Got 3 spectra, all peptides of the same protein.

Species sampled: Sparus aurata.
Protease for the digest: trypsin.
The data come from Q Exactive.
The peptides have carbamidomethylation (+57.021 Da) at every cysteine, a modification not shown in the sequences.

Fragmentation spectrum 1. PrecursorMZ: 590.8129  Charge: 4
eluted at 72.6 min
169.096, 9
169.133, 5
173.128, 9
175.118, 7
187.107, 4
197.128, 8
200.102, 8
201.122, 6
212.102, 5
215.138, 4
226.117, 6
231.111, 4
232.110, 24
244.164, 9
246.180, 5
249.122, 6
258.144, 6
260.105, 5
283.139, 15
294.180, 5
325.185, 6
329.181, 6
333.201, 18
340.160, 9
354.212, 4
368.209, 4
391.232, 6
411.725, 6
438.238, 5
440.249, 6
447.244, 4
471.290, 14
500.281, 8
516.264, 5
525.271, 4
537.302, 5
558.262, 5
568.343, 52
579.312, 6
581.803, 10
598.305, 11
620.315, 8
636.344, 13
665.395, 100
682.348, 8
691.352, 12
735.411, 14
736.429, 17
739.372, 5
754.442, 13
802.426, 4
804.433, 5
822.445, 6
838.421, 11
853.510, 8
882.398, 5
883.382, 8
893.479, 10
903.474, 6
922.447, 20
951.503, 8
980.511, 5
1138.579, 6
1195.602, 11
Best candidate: KGHVDVVSASSAGPANFAPPPVQK
Assignment confidence: confident, 99%
Competing matches: none close
Ion assignments: b2-NH3 169.096, int(PV-CO) 169.133, int(VS) 187.107, int(PV) 197.128, int(AGP) 226.117, y2-NH3 258.144, int(PAN) 283.139, int(PPV) 294.180, int(PVQ) 325.185, y6^2 333.201, int(GPAN) 340.160, b7^2 368.209, int(PPPV) 391.232, b8^2 411.725, b9-H2O^2 438.238, b9^2 447.244, y4 471.290, b11-H2O^2 525.271, y5 568.343, b13^2 598.305, b6 636.344, y6 665.395, b15^2 682.348, b7 735.411, y7 736.429, b16^2 739.372, b8-H2O 804.433, b8 822.445, b9 893.479, y19-H2O^2 903.474, b10 980.511, b12 1138.579, b13 1195.602

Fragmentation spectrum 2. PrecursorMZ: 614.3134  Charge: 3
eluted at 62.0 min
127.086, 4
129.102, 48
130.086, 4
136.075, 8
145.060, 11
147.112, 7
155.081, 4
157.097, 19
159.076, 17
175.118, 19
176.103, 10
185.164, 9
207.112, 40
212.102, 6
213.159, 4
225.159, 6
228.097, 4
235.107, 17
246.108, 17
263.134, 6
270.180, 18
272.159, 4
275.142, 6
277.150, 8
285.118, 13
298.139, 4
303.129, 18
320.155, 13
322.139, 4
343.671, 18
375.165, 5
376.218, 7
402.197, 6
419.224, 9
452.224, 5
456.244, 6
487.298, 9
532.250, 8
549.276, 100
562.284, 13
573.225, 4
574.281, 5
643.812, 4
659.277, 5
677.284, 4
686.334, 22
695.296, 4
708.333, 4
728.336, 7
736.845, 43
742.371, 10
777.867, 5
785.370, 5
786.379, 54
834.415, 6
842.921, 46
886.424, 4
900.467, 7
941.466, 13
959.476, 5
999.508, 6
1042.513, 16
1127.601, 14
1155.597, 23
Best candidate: GVLVGERDDTIHPNYR
Assignment confidence: confident, 99%
Competing matches: none close
Ion assignments: a2 129.102, Y immonium 136.075, b2 157.097, y1 175.118, int(VL-CO) 185.164, int(PN) 212.102, int(VL) 213.159, b3 270.180, y4^2 275.142, y5^2 343.671, int(PNY) 375.165, y3 452.224, y4-NH3 532.250, y4 549.276, y14^3 562.284, y10^2 643.812, y5 686.334, y11^2 708.333, y12-NH3^2 728.336, y12^2 736.845, y13-NH3^2 777.867, y13^2 786.379, y14-NH3^2 834.415, y14^2 842.921, y7 900.467, b9 941.466, b10 1042.513, a11 1127.601, b11 1155.597

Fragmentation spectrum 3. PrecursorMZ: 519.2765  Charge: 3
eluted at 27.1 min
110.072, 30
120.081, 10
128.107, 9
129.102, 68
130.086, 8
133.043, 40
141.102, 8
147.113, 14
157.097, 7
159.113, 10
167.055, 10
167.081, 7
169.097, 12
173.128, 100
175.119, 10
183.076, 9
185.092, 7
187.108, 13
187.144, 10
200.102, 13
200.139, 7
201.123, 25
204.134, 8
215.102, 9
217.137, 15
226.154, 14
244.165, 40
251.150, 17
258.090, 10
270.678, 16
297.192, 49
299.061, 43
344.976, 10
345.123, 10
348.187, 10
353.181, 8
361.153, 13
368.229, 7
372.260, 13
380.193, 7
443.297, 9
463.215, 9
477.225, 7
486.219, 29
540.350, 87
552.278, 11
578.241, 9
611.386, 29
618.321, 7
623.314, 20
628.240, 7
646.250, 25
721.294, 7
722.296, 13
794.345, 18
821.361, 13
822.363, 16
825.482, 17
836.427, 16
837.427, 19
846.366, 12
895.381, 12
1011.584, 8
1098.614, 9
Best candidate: TVCPSSVDVAPAKPK
Assignment confidence: confident, 99%
Competing matches: none close
Ion assignments: y1-H2O 129.102, y1-NH3 130.086, C(cam) immonium 133.043, y1 147.113, a2 173.128, b2 201.123, y2-H2O 226.154, y2 244.165, y5^2 270.678, int(PAK) 297.192, int(CPS) 345.123, b3 361.153, int(APAK) 368.229, y3 372.260, y4 443.297, int(PSSVD) 486.219, y5 540.350, y6 611.386, y8 825.482, b8 846.366, y10 1011.584, y11 1098.614
Apparently also in the isolation window: LHETAAM(ox)AAQHSMVDDGSGK (4+), giving y2 204.134, b2 251.150, y4 348.187, b3 380.193, y5 463.215, b5 552.278, y6 578.241, b6 623.314, y9 895.381

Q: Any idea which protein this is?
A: Calpastatin (cast, A0A671UB59).

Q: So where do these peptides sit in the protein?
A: KGHVDVVSASSAGPANFAPPPVQK (321-344), GVLVGERDDTIHPNYR (422-437), TVCPSSVDVAPAKPK (707-721).

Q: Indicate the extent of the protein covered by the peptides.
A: Covered: 55 of 1064 residues = 5%.